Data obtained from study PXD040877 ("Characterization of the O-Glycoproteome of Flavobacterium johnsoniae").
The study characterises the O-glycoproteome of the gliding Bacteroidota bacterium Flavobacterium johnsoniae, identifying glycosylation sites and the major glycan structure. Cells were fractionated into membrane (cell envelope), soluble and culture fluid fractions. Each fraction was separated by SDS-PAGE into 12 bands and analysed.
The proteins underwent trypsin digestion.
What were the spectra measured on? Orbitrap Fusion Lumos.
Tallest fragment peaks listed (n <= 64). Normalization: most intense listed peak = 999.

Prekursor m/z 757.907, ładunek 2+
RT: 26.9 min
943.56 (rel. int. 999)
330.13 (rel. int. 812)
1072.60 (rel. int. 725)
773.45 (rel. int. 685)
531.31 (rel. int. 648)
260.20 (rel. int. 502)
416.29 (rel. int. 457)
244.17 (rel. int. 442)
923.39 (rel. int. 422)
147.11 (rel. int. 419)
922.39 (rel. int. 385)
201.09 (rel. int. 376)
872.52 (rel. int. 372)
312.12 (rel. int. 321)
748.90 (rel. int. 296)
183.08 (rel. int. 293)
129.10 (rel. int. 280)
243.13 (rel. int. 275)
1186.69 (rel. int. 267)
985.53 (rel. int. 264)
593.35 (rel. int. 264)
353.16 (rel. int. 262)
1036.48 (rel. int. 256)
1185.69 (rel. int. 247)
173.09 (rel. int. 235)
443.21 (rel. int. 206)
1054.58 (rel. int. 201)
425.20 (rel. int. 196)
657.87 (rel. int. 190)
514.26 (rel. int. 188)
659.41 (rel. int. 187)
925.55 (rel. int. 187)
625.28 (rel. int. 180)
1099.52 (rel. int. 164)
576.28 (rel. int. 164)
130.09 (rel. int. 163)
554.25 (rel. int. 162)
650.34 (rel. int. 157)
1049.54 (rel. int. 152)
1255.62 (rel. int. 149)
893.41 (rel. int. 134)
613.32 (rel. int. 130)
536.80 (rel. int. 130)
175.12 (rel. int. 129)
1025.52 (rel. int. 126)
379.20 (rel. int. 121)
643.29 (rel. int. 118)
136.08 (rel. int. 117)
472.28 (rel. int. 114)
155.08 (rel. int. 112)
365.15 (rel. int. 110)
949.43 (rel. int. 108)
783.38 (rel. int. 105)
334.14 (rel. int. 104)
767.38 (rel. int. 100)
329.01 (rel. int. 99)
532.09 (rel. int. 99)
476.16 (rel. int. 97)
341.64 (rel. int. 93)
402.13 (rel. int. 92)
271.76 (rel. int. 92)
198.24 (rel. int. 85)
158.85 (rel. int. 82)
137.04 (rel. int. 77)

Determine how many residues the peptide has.
A total of 14 residues.

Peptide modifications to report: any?
Yes, list deamidation on N10.

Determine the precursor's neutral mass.
The m/z less the proton mass (1.00728), all multiplied by 2, is 1513.799 Da.

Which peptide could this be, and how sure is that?
EAELEAVNKN[Deamidated]GVLK (99%)

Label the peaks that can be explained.
147.11 = y1 | 260.20 = y2 | 416.29 = y4 | 531.31 = y5 | 659.41 = y6 | 773.45 = y7 | 872.52 = y8 | 943.56 = y9 | 472.28 = y9^2 | 1072.60 = y10 | 536.80 = y10^2 | 1185.69 = y11 | 593.35 = y11^2 | 657.87 = y12^2 | 201.09 = b2 | 330.13 = b3 | 443.21 = b4 | 643.29 = b6 | 1099.52 = b10 | 1255.62 = b12 | 129.10 = y1-18 | 130.09 = y1-17 | 1054.58 = y10-18 | 183.08 = b2-18 | 312.12 = b3-18 | 425.20 = b4-18 | 554.25 = b5-18 | 625.28 = b6-18 | 173.09 = a2 | 748.90 = prec-18^2 | 243.13 = EL internal | 1186.69 = y11 iso1

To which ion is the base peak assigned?
mz=943.56; ion=y9; description=the last 9 residues (AVNKNGVLK), charge 1+

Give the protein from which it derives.
Putative auto-transporter adhesin head GIN domain-containing protein (Fjoh_1016, A5FL70), residues 55 to 68.

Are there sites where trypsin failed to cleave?
n = 1; after K9.

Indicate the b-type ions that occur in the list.
b2, b3, b4, b6, b10 and b12.